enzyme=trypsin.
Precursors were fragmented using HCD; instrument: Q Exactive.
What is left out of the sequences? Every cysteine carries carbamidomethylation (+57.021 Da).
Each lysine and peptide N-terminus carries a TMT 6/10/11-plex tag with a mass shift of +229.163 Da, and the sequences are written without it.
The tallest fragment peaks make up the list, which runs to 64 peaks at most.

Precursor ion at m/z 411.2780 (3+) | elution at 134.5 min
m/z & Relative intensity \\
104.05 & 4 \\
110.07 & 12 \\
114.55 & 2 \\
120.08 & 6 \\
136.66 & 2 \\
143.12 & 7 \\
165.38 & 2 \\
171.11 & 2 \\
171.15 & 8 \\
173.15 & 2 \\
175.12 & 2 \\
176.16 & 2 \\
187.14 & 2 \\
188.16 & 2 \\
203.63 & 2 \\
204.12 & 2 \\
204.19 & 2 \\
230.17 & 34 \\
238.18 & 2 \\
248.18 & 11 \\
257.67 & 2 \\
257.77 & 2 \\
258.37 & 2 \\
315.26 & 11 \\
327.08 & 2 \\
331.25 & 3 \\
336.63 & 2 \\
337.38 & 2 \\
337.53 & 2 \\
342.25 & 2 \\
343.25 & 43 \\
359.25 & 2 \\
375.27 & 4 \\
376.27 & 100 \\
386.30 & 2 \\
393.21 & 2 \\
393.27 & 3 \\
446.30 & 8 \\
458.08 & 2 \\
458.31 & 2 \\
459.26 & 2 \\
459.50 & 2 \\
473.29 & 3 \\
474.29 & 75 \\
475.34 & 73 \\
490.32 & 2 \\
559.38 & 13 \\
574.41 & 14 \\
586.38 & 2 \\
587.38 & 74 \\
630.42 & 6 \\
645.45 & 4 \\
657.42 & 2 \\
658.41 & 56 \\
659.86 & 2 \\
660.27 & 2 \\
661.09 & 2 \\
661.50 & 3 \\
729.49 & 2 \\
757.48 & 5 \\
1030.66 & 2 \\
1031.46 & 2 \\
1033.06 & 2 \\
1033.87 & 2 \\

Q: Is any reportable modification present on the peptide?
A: The answer is no.

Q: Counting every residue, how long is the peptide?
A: 7 residues long.

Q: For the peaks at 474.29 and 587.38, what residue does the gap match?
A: The spacing comes out at 113.09. That corresponds to leucine or isoleucine (L/I), residue mass 113.08.

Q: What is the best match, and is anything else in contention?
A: LMLAVVK (very strong)

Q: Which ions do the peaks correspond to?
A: 376.27 [y1 +K], 475.34 [y2 +V], 238.18 [y2++], 574.41 [y3 +V], 645.45 [y4 +A], 343.25 [b1 +L], 474.29 [b2 +M], 587.38 [b3 +L], 658.41 [b4 +A], 757.48 [b5 +V], 359.25 [y1-NH3], 458.31 [y2-NH3], 315.26 [a1], 446.30 [a2], 559.38 [a3], 630.42 [a4], 729.49 [a5], 143.12 [AV-CO internal], 171.11 [AV internal], 104.05 [immonium M], 230.17 [intact tag]

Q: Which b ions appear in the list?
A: b1, b2, b3, b4 and b5.